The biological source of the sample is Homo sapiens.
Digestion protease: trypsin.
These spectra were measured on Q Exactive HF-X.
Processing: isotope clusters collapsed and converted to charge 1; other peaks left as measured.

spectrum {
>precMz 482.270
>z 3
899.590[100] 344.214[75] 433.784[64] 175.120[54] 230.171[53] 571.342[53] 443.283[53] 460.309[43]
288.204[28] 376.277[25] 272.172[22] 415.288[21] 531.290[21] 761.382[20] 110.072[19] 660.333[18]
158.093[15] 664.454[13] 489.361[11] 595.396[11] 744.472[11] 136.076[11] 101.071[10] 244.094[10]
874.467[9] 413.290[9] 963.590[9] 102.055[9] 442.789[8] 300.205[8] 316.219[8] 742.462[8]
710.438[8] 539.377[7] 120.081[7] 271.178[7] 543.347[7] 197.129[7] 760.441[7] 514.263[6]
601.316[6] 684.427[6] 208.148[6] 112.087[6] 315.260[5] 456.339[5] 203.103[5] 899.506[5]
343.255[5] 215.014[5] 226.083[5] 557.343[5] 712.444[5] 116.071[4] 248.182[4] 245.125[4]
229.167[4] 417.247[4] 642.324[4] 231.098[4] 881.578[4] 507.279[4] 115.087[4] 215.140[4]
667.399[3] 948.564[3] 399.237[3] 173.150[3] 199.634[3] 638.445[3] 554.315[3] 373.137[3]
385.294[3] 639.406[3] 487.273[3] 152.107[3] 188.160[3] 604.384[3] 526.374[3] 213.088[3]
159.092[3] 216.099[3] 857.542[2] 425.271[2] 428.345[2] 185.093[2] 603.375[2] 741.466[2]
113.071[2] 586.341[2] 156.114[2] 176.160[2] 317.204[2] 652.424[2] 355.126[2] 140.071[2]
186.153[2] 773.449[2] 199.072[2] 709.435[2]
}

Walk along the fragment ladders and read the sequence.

The precursor has m/z 482.270 and charge 3+, which gives a neutral mass of 1443.788 Da.

y series from the C-terminal end, starting value H2O + H+ (19.018):
y1 175.120: +156.102 = R
y2 288.204: +113.084 = L/I
y3 417.247: +129.043 = E
y4 531.290: +114.043 = N
y5 660.333: +129.043 = E
y6 761.382: +101.049 = T
y7 874.467: +113.085 = L/I
MH+ - last y ion: 570.33 = a gap of unknown composition

Stepping through the b ions from the N-terminus, beginning from a proton (1.007):
b1 344.214: +343.207 = N with the terminal +229.16
b2 443.283: +99.069 = V
b3 571.342: +128.059 = Q
b4 684.427: +113.085 = L/I

With a calculated mass of 1443.788 Da, (tmt)-NVQLTENEIR is the matched peptide. Caveat: nothing in these steps tells L from I.

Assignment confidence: near certain
Peak identities: 101.071: Imm-Q; 102.055: Imm-E; 112.087: Imm-R-NH3; 158.093: y1-NH3; 175.120: y1; 230.171: tag ion; 271.178: y2-NH3; 288.204: y2; 316.219: a1; 344.214: b1; 355.126: int ENE-H2O; 373.137: int ENE; 399.237: y3-H2O; 415.288: a2; 417.247: y3; 425.271: b2-H2O; 443.283: b2; 514.263: y4-NH3; 531.290: y4; 543.347: a3; 554.315: b3-NH3; 571.342: b3; 642.324: y5-H2O; 660.333: y5; 667.399: b4-NH3; 684.427: b4; 761.382: y6; 874.467: y7